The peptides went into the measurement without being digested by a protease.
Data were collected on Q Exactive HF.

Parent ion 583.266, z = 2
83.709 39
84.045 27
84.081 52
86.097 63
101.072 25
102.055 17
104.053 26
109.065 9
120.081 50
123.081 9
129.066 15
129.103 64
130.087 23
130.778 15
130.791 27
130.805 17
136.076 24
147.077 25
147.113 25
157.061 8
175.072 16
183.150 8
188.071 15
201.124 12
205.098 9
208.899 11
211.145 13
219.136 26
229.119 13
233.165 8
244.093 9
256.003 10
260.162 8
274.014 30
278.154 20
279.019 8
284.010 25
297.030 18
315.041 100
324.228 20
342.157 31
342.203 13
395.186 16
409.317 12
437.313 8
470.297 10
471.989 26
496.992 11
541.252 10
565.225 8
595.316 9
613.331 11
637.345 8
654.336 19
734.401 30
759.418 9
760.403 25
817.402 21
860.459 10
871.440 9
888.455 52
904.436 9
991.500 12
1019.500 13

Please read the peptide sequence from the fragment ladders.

Neutral mass 1164.517 Da (precursor m/z 583.266, 2+).

y series, read from the C-terminus, beginning at water plus a proton (19.018):
y1 205.098: +186.080 = W
y2 342.157: +137.059 = H
y4 541.252: +199.095 = maybe A + Q; order not shown
y5 654.336: +113.084 = L/I
y6 817.402: +163.066 = Y
y7 904.436: +87.034 = S
Last y ion to MH+: 261.09 = maybe M(+15.99) + N; order not shown

These singly charged ions give only part of the sequence: {261.09}SYL{199.095}HW. Mass does not tell L from I, so L stands for either.

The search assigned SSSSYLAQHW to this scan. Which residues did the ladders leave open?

- SSS: calculated 261.096, observed 261.09
- AQ: calculated 199.096, observed 199.095
Its calculated mass is 1164.520 Da, and the precursor gives 1164.517.

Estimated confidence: 0.99
Fragment matches:
ion	m/z
immonium Q-NH3	84.05
immonium L/I	86.10
immonium Q	101.07
immonium Y	136.08
a2	147.08
b2-H2O	157.06
b2	175.07
y1	205.10
b3-H2O	244.09
y2	342.16
y4	541.25
y5	654.34
y6	817.40
y7	904.44